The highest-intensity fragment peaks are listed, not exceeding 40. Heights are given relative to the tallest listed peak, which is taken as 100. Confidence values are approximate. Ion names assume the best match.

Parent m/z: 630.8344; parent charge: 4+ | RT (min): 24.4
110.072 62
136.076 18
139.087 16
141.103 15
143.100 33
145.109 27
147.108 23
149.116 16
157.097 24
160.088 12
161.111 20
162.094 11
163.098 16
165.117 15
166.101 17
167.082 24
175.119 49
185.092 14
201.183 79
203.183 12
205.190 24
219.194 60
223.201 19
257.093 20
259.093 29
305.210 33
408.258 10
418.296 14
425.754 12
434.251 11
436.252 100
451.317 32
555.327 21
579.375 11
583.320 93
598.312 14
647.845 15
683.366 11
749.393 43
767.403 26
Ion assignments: {"175.119": "y1", "305.210": "cleaved tag", "408.258": "a1", "425.754": "y4²⁺", "436.252": "b1", "555.327": "a2", "583.320": "b2", "598.312": "y7²⁺", "647.845": "y8²⁺", "683.366": "y9²⁺", "749.393": "b4-H2O", "767.403": "b4"}
Peptide candidates:
1. (itraq8)-MFPSLSSTAVTEDK(itraq8)NER [high, 99%]
Monoisotopic mass: 2519.3151 Da | Bond coverage: 8 of 16 | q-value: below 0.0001 | Protein match: Microtubule-associated protein 1Aa (A0A3Q1ES06) | Residues: 1911-1927 | Species: Acanthochromis polyacanthus | Precursor neutral mass: 2519.308 Da

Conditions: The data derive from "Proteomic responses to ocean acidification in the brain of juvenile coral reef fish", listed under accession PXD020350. Biological source: Acanthochromis polyacanthus. Experimental condition: material: whole brain; time: juvenile, 5 weeks old; extract: protein, tryptic peptides, SCX fractionated; mixed channels: control and elevated CO2 (short-term, long-term, inter-generational) for sensitive and tolerant parental phenotypes. The peptides result from digestion with trypsin. MS/MS acquired on Q Exactive HF.